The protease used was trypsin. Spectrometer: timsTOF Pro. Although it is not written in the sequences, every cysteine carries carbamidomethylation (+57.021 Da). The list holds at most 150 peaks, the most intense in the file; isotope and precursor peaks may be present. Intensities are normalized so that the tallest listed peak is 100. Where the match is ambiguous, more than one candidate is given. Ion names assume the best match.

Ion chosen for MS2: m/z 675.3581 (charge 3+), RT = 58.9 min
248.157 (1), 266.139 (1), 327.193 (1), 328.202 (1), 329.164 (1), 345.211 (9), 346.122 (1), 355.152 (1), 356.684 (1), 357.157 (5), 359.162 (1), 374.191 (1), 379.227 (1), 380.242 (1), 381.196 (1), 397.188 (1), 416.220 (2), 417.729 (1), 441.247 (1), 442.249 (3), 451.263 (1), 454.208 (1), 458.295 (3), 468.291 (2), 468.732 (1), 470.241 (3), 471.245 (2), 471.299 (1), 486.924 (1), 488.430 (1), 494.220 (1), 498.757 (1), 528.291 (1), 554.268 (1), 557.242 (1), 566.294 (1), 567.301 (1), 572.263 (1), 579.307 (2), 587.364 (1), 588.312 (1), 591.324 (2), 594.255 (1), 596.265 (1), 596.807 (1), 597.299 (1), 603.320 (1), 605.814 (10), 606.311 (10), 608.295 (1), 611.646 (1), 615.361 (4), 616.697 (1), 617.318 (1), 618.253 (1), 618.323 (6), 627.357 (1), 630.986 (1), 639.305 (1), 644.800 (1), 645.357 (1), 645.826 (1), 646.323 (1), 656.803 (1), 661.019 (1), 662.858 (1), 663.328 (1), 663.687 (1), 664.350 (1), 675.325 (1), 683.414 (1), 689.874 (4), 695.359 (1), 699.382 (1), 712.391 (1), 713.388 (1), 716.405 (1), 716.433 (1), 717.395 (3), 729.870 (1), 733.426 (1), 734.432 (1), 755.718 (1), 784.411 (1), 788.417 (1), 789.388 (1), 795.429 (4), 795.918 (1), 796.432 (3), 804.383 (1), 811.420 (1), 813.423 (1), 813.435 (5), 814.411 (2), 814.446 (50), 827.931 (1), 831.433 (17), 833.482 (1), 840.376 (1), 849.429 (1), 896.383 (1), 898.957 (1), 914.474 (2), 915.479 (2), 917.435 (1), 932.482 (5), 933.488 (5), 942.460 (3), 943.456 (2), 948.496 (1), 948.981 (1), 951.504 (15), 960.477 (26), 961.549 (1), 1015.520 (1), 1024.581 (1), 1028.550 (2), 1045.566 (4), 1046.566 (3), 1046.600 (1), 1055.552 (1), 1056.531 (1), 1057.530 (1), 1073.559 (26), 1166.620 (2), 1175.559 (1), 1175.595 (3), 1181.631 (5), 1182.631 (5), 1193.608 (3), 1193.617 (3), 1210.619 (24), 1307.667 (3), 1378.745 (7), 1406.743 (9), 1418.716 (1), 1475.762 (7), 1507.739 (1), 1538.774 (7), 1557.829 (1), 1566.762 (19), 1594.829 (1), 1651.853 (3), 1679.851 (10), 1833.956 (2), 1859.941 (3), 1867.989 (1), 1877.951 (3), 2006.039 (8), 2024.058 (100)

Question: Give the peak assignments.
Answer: 248.157 [y2 +TK]; 345.211 [y3 +P]; 458.295 [y4 +L]; 618.323 [y5 +C]; 717.395 [y6 +V]; 814.446 [y7 +P]; 951.504 [y8 +H]; 468.291 [b4]; 615.361 [b5 +F]; 716.405 [b6 +T]; 831.433 [b7 +D]; 416.220 [b7²⁺]; 960.477 [b8 +E]; 1073.559 [b9 +I]; 1210.619 [b10 +H]; 605.814 [b10²⁺]; 1307.667 [b11 +P]; 1406.743 [b12 +V]; 1566.762 [b13 +C]; 1679.851 [b14 +L]; 1877.951 [b16 +PT]; 588.312 [y10-H2O²⁺]; 646.323 [y11-NH3²⁺]; 1538.774 [y13-H2O]; 451.263 [b4-NH3]; 699.382 [b6-NH3]; 813.423 [b7-H2O]; 814.411 [b7-NH3]; 942.460 [b8-H2O]; 1055.552 [b9-H2O]; 1056.531 [b9-NH3]; 596.807 [b10-H2O²⁺]; 597.299 [b10-NH3²⁺]; 645.826 [b11-NH3²⁺]; 695.359 [b12-NH3²⁺]; 1859.941 [b16-H2O]; 587.364 [a5]; 932.482 [a8]; 1045.566 [a9]; 1378.745 [a12]; 1651.853 [a14]; 2024.058 [parent]; 346.122 [internal TDE]; 357.157 [internal PVC]; 470.241 [internal PVCL]; 494.220 [internal HPVC]; 471.245 [internal PVCL M+1]; 606.311 [b10²⁺ M+1]; 933.488 [a8 M+1]; 943.456 [b8-H2O M+1]; 1046.566 [a9 M+1]; 1057.530 [b9-NH3 M+1]

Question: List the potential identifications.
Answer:
#1 RPITFTDEIHPVCLPTK (very strong)

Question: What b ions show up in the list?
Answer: b4, b5, b6, b7, b8, b9, b10, b11, b12, b13, b14 and b16.

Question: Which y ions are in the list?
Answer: y2, y3, y4, y5, y6, y7 and y8.

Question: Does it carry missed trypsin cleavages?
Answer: Missed sites: 0.

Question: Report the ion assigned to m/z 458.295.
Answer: m/z 458.295: y4, the last 4 residues (LPTK), charge 1+.